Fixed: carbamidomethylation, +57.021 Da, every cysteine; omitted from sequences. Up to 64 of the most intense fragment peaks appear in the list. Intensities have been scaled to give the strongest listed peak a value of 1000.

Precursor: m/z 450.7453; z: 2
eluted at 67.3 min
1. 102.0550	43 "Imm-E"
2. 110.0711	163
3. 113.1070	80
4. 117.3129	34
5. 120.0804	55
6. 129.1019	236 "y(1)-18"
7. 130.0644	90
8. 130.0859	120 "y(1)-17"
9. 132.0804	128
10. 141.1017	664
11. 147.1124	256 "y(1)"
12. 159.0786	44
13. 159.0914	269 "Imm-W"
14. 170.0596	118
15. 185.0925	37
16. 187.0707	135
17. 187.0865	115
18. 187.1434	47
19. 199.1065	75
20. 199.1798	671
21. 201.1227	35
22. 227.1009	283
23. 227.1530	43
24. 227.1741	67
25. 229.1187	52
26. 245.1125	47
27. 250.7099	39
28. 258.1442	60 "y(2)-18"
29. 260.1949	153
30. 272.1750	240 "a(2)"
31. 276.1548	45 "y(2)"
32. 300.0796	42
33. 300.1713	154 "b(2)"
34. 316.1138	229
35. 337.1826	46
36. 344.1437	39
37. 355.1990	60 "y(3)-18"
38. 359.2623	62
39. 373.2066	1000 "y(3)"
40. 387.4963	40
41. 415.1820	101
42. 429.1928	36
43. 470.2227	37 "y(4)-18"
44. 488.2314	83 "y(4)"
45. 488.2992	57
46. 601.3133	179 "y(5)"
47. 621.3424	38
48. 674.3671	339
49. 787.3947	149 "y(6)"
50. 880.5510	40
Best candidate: IWLDPEK
Match confidence: almost certain
PTMs: none | Monoisotopic mass: 899.4753 Da | Precursor mass error: +0.9 ppm | Share of listed intensity explained: 41% | Cleavages seen: 6 of 6 | Measured neutral mass: 899.476 Da

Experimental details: enzyme=trypsin. Measured on Q Exactive (HCD).